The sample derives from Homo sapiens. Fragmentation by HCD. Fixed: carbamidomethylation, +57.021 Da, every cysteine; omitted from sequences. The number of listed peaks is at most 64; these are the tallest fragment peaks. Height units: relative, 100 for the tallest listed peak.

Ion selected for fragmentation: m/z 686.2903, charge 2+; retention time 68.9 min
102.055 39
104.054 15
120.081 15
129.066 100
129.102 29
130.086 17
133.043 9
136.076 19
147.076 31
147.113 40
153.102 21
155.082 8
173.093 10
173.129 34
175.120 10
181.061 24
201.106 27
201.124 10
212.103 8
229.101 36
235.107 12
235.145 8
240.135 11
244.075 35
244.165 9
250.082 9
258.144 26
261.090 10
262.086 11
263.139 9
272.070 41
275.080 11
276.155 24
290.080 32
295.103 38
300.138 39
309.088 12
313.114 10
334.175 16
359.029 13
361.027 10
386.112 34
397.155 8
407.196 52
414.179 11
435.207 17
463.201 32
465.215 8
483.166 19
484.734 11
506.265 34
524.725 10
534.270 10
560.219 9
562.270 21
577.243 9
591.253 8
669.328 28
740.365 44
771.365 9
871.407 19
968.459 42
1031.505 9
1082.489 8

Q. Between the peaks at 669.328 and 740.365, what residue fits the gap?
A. Gap of 71.037 observed, consistent with residue mass 71.037 for alanine (A).

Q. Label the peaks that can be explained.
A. y1 = 147.113 | y2 = 276.155 | y3 = 407.196 | y4 = 506.265 | y5 = 669.328 | y6 = 740.365 | y7 = 871.407 | y8 = 968.459 | y8(2+) = 484.734 | b2 = 290.080 | y1-H2O = 129.102 | y1-NH3 = 130.086 | y2-H2O = 258.144 | b2-H2O = 272.070 | b3-H2O = 386.112 | b4-H2O = 483.166 | a1 = 102.055 | a2 = 262.086 | internal PM-CO = 201.106 | internal NP = 212.103 | internal PM = 229.101 | internal AY = 235.107 | internal YV-CO = 235.145 | internal ME = 261.090 | internal YV = 263.139 | internal CN = 275.080 | internal PMA = 300.138 | internal AYV = 334.175 | internal NPMA = 414.179 | internal PMAY = 463.201 | internal MAYV = 465.215 | internal PMAYV = 562.270 | imm M = 104.054 | imm C(cam) = 133.043 | imm Y = 136.076

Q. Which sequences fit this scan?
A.
1. ECNPMAYVMEK, near certain